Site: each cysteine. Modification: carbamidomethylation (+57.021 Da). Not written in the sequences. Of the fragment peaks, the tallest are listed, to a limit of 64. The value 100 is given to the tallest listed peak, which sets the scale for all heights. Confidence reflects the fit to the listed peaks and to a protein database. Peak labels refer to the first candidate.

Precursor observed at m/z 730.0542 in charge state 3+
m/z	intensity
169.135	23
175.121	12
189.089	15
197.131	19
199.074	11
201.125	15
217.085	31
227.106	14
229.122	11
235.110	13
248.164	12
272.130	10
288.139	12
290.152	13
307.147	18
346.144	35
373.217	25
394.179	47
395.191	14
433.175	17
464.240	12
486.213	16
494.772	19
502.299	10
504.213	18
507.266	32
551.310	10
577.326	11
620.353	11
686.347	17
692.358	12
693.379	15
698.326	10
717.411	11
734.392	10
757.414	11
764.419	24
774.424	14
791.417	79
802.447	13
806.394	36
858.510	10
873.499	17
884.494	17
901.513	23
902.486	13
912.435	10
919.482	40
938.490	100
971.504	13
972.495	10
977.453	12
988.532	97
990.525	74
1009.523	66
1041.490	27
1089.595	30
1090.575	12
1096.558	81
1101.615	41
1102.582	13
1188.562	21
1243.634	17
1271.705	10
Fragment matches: y1 (175.121); y2-H2O (272.130); y2 (290.152); y4 (502.299); b6 (686.347); y6 (802.447); y7-NH3 (884.494); y7 (901.513); b8 (912.435); b9 (1041.490); b10 (1188.562)
Best match: KVEEAEPEEFVVEK[Carbamyl]VLDR
How sure: 0.40
Next best: something else - 0.60
Observed mass: 2187.141 Da

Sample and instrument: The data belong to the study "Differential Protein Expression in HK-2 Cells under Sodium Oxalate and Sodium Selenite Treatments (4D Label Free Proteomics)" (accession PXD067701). Sample origin: Homo sapiens. Human proximal tubular HK-2 cells were exposed to sodium oxalate (with sodium selenite also studied) to investigate oxalate-induced injury and ferroptosis by label-free proteomics. These runs hold untreated HK-2 cells and sodium oxalate-treated cells, three replicates each. Experimental condition: strain: HK-2; material: cells. Enzyme used for proteolysis: trypsin. Instrument and fragmentation method: Q Exactive, HCD.